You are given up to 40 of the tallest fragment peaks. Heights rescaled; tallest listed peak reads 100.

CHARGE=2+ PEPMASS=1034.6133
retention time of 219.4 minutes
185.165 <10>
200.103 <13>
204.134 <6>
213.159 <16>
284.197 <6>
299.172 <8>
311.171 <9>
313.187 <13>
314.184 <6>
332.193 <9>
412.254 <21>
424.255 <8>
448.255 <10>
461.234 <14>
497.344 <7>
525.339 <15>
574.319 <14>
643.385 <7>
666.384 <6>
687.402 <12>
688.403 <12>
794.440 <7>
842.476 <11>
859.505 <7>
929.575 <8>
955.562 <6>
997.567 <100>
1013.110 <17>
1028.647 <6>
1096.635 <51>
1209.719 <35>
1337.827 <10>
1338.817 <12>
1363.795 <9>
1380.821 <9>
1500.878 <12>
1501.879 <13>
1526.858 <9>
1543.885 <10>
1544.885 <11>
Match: LVAQLYK[Carbamyl]IVPNVLLEQGK [99%]
Mass error: +1.4 ppm | Protein's organism: Homo sapiens
Fragment ions:
- 204.13: y2+
- 332.19: y3+
- 461.23: y4+
- 574.32: y5+
- 687.40: y6+
- 997.57: y9+
- 1096.64: y10+
- 1209.72: y11+
- 1380.82: y12+
- 1543.89: y13+
- 213.16: b2+
- 284.20: b3+
- 412.25: b4+
- 525.34: b5+
- 688.40: b6+
- 859.51: b7+
- 314.18: y3-H2O+
- 1526.86: y13-NH3+
- 842.48: b7-NH3+
- 955.56: b8-NH3+
- 185.17: a2+
- 497.34: a5+
- 200.10: int(AQ)
- 299.17: int(VAQ)
- 311.17: int(VPN)
- 313.19: int(AQL)
- 424.26: int(IVPN)
- 448.26: int(LYK[Carbamyl])
- 666.38: int(PNVLLE)
- 1544.89: y13+ isotope

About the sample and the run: The sample analysed here came from Homo sapiens. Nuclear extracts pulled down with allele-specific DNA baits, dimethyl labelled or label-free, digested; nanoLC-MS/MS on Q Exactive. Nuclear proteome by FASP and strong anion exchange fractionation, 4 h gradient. Sample conditions: strain: LoVo. enzyme=trypsin. MS/MS fragmentation: HCD.